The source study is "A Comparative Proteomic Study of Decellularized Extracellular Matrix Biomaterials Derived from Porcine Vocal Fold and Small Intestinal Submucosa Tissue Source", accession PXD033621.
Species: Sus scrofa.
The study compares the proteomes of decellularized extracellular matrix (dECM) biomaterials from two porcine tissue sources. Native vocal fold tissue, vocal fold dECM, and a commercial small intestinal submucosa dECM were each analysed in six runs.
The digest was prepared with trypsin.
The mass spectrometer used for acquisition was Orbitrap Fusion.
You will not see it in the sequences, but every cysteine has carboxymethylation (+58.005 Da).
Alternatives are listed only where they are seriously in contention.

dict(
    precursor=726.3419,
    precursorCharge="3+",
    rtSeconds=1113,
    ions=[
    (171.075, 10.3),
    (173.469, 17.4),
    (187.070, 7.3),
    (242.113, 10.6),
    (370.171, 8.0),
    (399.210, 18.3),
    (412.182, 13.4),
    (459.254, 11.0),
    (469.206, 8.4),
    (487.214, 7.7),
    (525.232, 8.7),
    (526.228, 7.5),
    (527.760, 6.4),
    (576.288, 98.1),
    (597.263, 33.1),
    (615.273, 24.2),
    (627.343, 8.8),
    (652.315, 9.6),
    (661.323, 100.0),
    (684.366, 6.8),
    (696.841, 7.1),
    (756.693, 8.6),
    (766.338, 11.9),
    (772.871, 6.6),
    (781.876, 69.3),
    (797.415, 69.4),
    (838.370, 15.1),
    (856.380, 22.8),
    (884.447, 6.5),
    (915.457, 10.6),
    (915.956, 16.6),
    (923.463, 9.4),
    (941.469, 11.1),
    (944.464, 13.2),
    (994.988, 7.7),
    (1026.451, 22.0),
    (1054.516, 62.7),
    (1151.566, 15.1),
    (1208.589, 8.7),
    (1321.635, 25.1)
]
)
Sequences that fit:
1) GETGAAGAP[+15.9949]GAP[+15.9949]GPP[+15.9949]GSP[+15.9949]GPAGPTGK (confidence 75%)
Annotated peaks:
* 171.075 = int. P[+15.9949]G
* 187.070 = b2
* 242.113 = int. GAP[+15.9949]
* 399.210 = y9^2
* 412.182 = int. P[+15.9949]GAP[+15.9949]G
* 459.254 = y5
* 469.206 = b6-18
* 487.214 = b6
* 525.232 = int. P[+15.9949]GPP[+15.9949]GS
* 526.228 = b7-18
* 527.760 = y12^2
* 576.288 = y13^2
* 597.263 = b8-18
* 615.273 = b8
* 627.343 = y7
* 652.315 = y15-18^2
* 661.323 = y15^2
* 684.366 = y8
* 696.841 = y16^2
* 772.871 = y18-18^2
* 781.876 = y18^2
* 797.415 = y9
* 838.370 = b11-18
* 856.380 = b11
* 884.447 = y10
* 923.463 = y11-18
* 941.469 = y11
* 1026.451 = b13
* 1054.516 = y12
* 1151.566 = y13
* 1208.589 = y14
* 1321.635 = y15